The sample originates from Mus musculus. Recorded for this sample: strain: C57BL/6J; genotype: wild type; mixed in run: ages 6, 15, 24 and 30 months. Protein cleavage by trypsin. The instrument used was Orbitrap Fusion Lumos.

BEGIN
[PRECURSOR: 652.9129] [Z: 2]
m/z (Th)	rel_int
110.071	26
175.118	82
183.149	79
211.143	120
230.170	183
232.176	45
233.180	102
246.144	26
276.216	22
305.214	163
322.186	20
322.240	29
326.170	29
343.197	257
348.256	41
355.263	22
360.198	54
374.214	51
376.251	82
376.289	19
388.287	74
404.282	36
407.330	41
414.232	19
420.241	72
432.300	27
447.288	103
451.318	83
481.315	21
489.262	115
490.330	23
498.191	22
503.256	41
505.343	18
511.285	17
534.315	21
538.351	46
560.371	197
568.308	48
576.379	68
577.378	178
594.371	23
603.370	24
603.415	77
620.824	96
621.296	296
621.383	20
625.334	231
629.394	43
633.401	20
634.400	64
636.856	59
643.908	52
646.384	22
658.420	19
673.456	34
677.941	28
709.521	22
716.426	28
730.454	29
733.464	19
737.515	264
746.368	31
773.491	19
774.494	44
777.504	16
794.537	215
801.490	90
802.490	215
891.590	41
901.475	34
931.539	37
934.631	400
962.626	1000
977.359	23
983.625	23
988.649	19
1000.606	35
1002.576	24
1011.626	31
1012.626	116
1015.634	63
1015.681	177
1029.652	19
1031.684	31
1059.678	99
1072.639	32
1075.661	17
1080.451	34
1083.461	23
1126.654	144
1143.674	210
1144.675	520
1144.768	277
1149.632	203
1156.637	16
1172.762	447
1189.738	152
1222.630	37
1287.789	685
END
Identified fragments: y2 246.144, y3 343.197, y4 414.232, y5 511.285, y6 568.308, b1 737.515, b2 794.537, b3 891.590, b4 962.626, b5 1059.678, b6 1172.762, y3-NH3 326.170, b2-NH3 777.504, a1 709.521, a4 934.631, a5 1031.684, a6 1144.768, parent-H2O++ 643.908, tag ion 305.214
Interpretation: [+304.2071]-K[+304.2071]GPAPLN - near certain
Modifications: a TMTpro tag on the N-terminus and a TMTpro tag on K1; Chemical formula: C47[13C]14H103N11[15N]4O15; Error: +0.3 ppm; Share of listed intensity explained: 35%; Backbone bonds with an ion: 6 of 6; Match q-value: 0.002; Protein: Cytochrome b-c1 complex subunit Rieske, mitochondrial (Uqcrfs1, Q9CR68); Species: Mus musculus; Termini: one end was not made by the enzyme